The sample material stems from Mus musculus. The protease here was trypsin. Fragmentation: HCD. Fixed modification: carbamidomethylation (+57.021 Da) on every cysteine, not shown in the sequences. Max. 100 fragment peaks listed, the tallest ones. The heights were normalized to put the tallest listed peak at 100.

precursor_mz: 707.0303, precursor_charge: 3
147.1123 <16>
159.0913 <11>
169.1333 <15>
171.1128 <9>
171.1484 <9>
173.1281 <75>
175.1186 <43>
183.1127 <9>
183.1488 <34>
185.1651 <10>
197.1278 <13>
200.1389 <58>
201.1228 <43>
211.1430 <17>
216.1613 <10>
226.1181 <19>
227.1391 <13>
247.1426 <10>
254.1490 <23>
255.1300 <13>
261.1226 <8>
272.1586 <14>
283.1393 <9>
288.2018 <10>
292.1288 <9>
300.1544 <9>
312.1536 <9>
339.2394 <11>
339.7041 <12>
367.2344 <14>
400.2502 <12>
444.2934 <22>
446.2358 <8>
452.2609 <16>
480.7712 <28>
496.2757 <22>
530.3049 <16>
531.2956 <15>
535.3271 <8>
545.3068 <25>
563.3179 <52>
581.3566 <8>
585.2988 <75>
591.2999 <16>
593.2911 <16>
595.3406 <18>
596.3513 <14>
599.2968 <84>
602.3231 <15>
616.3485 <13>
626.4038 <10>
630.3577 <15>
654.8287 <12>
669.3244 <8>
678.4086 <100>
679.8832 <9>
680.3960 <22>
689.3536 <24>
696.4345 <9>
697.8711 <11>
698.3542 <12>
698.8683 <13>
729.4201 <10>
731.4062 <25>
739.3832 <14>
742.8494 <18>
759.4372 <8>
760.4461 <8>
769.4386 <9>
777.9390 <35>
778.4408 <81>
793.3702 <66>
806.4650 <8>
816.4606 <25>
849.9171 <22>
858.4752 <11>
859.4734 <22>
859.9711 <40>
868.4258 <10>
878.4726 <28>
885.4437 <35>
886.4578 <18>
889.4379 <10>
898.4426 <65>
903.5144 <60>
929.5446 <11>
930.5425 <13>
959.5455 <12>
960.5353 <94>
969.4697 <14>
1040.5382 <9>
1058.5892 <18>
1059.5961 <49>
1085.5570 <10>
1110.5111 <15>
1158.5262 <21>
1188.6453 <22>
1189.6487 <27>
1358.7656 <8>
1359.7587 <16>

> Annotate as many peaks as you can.
175.1186 (y1), 183.1127 (a2), 446.2358 (y4), 545.3068 (y5), 585.2988 (y6-NH3), 599.2968 (y16(3+)), 602.3231 (y6), 669.3244 (y12-H2O(2+)), 739.3832 (y7), 742.8494 (y13(2+)), 793.3702 (y14(2+)), 849.9171 (y15(2+)), 868.4258 (y8), 889.4379 (y16-H2O(2+)), 898.4426 (y16(2+)), 969.4697 (y9)

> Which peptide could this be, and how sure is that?
(pyro)-QVIPLTEEEKTEHGVAAER
Estimated probability: 99%
Runners-up: none found
Likely interfering peptide: SIAKYPVGIEVGPQPHGVLR (3+, m/z 706.40): 201.1228 (b2), 272.1586 (b3), 288.2018 (y2), 444.2934 (y4), 563.3179 (b5), 759.4372 (b7), 806.4650 (y7), 816.4606 (b8), 903.5144 (y8), 929.5446 (b9), 960.5353 (y9), 1058.5892 (b10), 1188.6453 (y11)